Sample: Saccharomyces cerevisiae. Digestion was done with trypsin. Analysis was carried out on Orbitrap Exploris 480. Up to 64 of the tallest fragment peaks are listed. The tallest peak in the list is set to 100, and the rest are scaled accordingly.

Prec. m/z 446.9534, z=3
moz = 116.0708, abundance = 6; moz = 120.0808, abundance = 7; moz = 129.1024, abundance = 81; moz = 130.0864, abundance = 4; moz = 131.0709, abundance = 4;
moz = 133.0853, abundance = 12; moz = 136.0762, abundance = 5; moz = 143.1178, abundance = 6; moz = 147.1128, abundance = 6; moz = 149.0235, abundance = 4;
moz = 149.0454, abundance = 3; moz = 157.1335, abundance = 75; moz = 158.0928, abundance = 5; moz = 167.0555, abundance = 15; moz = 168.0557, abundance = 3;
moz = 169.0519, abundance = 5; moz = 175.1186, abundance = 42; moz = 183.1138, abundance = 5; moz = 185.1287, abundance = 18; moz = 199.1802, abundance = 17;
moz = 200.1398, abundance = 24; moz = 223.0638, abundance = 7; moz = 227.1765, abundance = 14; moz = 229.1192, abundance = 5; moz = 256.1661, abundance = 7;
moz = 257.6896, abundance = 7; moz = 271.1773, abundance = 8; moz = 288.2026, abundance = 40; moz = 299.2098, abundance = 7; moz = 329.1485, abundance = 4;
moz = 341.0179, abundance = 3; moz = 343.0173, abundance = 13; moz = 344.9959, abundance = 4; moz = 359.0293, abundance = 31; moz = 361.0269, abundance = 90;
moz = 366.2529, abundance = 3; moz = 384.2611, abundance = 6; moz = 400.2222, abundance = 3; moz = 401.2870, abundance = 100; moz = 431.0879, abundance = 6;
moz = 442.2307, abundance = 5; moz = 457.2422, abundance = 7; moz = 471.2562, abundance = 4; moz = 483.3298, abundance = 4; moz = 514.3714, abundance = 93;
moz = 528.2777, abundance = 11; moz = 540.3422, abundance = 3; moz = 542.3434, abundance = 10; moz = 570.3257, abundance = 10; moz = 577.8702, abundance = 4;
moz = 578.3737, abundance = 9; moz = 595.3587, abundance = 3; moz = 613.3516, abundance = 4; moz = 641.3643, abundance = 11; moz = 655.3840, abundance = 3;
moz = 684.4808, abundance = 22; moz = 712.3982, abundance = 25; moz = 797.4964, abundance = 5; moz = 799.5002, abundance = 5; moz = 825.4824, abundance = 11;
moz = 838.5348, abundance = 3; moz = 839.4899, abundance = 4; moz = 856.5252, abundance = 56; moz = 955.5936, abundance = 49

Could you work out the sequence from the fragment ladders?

The precursor appears at m/z 446.9534 with charge 3+; its neutral mass is 1337.838 Da.

Series: y; read from: C-terminus; start: water plus a proton (19.018):
y1 175.1186: +156.1008 = R
y2 288.2026: +113.0840 = L/I
y3 401.2870: +113.0844 = L/I
y4 514.3714: +113.0844 = L/I
y6 684.4808: +170.1094 = a gap consistent with A + V, or G + L/I
y7 799.5002: +115.0194 = D
y8 856.5252: +57.0250 = G
y9 955.5936: +99.0684 = V
Gap between the last y ion and the whole peptide (MH+): 383.25 = a gap, left open

b ladder, starting at 1.007 for a proton, read from the N-terminus:
b2 185.1287: +184.1214 = a gap consistent with A + L/I
b3 256.1661: +71.0374 = A
b4 384.2611: +128.0950 = K
b5 483.3298: +99.0687 = V
b7 655.3840: +172.0542 = a gap consistent with D + G
b8 712.3982: +57.0142 = G
b9 825.4824: +113.0842 = L/I

Together the steps give [gap 184.1214]AKVGDGLLLLR, with each open stretch written as its mass. Mass does not tell L from I, so L stands for either.

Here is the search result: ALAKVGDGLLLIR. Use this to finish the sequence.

184.1214: AL, 184.121 by calculation
Its calculated mass is 1337.839 Da, and the precursor gives 1337.838.

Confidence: secure
Peaks accounted for: a2 157.13, y1-NH3 158.09, y1 175.12, b2 185.13, int LL-CO 199.18, int AK 200.14, int LL 227.18, b3 256.17, y4²⁺ 257.69, y2-NH3 271.18, y2 288.20, int AKV 299.21, int VGDG 329.15, b4-H2O 366.25, b4 384.26, int KVGD 400.22, y3 401.29, b5 483.33, y4 514.37, y10²⁺ 542.34, y11²⁺ 577.87, b7 655.38, y6 684.48, b8 712.40, y7 799.50, b9 825.48, y8-NH3 839.49, y8 856.53, y9 955.59